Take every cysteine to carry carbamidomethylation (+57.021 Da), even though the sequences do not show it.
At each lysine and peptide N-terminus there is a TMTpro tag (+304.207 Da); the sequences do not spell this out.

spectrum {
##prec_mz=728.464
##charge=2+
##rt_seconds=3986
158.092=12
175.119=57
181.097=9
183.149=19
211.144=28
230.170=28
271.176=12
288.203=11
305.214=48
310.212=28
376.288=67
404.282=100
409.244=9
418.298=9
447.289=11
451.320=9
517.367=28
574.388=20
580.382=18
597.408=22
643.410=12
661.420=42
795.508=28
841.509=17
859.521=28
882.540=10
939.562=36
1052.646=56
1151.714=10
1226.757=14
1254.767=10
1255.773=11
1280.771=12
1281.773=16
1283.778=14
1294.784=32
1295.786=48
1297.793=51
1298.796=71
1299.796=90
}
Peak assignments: 175.12 (y1), 288.20 (y2), 597.41 (y5), 795.51 (y7), 882.54 (y8), 939.56 (y9), 1052.65 (y10), 404.28 (b1), 517.37 (b2), 574.39 (b3), 661.42 (b4), 859.52 (b6), 158.09 (y1-NH3), 271.18 (y2-NH3), 580.38 (y5-NH3), 643.41 (b4-H2O), 841.51 (b6-H2O), 376.29 (a1), 183.15 (PL-CO internal), 211.14 (PL internal), 310.21 (PLV internal), 409.24 (PTPL internal), 305.21 (intact tag)
Peptide call: VLGSPTPLVLR
Confidence: near certain, 99%
Chemical formula: C61[13C]7H119N15[15N]2O17
Intensity explained: 61%
Bond coverage: 7 of 10

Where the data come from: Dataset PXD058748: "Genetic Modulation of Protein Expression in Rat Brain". The sample was taken from Rattus norvegicus. Proteolysis: trypsin. Note that the data were acquired on Orbitrap Fusion with HCD fragmentation.